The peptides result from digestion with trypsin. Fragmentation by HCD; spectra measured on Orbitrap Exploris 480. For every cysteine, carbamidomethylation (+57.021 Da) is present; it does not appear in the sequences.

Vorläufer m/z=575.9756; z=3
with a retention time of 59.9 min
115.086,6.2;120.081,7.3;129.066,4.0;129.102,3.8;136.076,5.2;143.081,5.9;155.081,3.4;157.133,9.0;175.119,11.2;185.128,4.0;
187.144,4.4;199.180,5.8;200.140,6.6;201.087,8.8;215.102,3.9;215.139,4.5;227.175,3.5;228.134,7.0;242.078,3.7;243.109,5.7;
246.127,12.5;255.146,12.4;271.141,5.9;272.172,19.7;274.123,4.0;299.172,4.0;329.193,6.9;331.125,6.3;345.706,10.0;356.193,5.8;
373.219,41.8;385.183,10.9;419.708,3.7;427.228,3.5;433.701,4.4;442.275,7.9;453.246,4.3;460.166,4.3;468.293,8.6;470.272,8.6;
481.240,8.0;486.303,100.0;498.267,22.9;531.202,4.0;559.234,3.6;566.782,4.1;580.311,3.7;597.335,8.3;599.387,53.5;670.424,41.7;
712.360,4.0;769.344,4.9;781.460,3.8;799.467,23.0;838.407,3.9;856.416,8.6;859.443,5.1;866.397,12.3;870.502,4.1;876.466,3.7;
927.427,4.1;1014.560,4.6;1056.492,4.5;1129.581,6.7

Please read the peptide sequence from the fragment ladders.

Taking the precursor at m/z 575.9756 with its charge of 3+, we get a neutral mass of 1724.905 Da.

For the y series, read from the C-terminus and start from water plus a proton (19.018):
y1 175.119: +156.101 = R
y2 272.172: +97.053 = P
y3 373.219: +101.047 = T
y4 486.303: +113.084 = L/I
y5 599.387: +113.084 = L/I
y6 670.424: +71.037 = A
y7 799.467: +129.043 = E
y8 870.502: +71.035 = A
y10 1014.560: +144.058 = a gap that could be G + S
y11 1129.581: +115.021 = D
Remainder from the last y ion to MH+: 596.33 = residues left unassigned

b series, N-terminal residue first, counted from a proton (1.007):
b2 143.081: +142.074 = perhaps A + A
b3 271.141: +128.060 = Q
b4 385.183: +114.042 = N
b5 498.267: +113.084 = L/I
b6 597.335: +99.068 = V
b7 712.360: +115.025 = D
b9 856.416: +144.056 = a gap that could be G + S
b11 1056.492: +200.076 = a gap that could be A + E

So far the sequence reads {142.074}QNLVD{144.056}AEALLTPR, with masses in place of the unread parts. I and L are not distinguished.

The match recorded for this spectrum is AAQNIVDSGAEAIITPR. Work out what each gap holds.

AA weighs 142.074, for the gap of 142.074.
SG weighs 144.053, for the gap of 144.056.
The whole peptide comes to 1724.906 Da, against 1724.905 measured.

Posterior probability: 99%
Peak labels: a2 = 115.086, int(GA) = 129.066, b2 = 143.081, int(AI-CO) = 157.133, y1 = 175.119, int(AI) = 185.128, int(IT-CO) = 187.144, int(II-CO) = 199.180, int(NI-CO) = 200.140, int(AE) = 201.087, int(VD) = 215.102, int(IT) = 215.139, int(II) = 227.175, int(NI) = 228.134, int(QN) = 243.109, y2-NH3 = 255.146, b3 = 271.141, y2 = 272.172, int(DSGA) = 331.125, y3-NH3 = 356.193, y3 = 373.219, b4 = 385.183, int(AQNI) = 427.228, y4-H2O = 468.293, a5 = 470.272, b5-NH3 = 481.240, y4 = 486.303, b5 = 498.267, b6-NH3 = 580.311, b6 = 597.335, y5 = 599.387, y6 = 670.424, b7 = 712.360, y7-H2O = 781.460, y7 = 799.467, b9-H2O = 838.407, b9 = 856.416, y8 = 870.502, y10 = 1014.560, b11 = 1056.492, y11 = 1129.581